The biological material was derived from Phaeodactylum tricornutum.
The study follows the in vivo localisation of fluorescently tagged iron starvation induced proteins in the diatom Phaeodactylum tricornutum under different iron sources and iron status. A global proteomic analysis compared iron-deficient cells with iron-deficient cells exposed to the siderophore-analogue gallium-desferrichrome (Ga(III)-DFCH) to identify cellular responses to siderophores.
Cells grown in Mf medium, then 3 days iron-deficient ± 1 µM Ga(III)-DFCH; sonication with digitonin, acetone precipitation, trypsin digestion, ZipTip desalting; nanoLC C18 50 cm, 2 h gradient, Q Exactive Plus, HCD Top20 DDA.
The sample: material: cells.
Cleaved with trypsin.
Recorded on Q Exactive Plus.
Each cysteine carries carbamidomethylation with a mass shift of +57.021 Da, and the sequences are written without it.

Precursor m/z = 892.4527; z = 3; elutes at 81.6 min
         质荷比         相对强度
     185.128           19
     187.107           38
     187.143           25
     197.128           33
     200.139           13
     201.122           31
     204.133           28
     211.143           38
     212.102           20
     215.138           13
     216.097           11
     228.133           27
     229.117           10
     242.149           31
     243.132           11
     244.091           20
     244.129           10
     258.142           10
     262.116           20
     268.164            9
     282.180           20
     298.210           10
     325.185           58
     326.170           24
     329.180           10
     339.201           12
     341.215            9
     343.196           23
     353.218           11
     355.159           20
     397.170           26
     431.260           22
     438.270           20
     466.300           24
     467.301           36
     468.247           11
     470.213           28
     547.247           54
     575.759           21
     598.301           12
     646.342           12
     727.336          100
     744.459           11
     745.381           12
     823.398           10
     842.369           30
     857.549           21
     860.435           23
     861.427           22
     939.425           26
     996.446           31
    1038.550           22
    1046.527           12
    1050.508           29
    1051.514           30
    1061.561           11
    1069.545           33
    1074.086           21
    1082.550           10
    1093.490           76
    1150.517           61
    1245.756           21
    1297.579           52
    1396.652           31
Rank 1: AAVTLSSDPINPIVFGPGPN(+0.98)EEFFR
Certainty: 0.99
Elemental formula: C123H183N29O38
Calculated monoisotopic mass: 2674.3279 Da
Precursor error: +3.1 ppm
Matched intensity: 59%
Bond coverage: 13 of 24
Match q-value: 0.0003
Protein: Uncharacterized protein (PHATRDRAFT_44488, B7FUA4)
Residues: 322-346
Neutral mass: 2674.336 Da
Ions assigned: 727.34: y5, 1093.49: y9, 1150.52: y10, 325.19: b4-H2O, 547.25: y9(2+), 1297.58: y11, 211.14: int PI, 1069.55: b11, 197.13: int TL-H2O, 201.12: int VT, 1396.65: y12, 996.45: y8, 242.15: b3, 842.37: y6, 470.21: y7(2+), 228.13: int IN, 939.43: y7, 187.14: int TL-CO, 326.17: int DPI, 343.20: b4, 575.76: y10(2+), 212.10: int NP, 438.27: b5-H2O, 200.14: int IN-CO, 215.14: int TL, 745.38: b8, 598.30: y4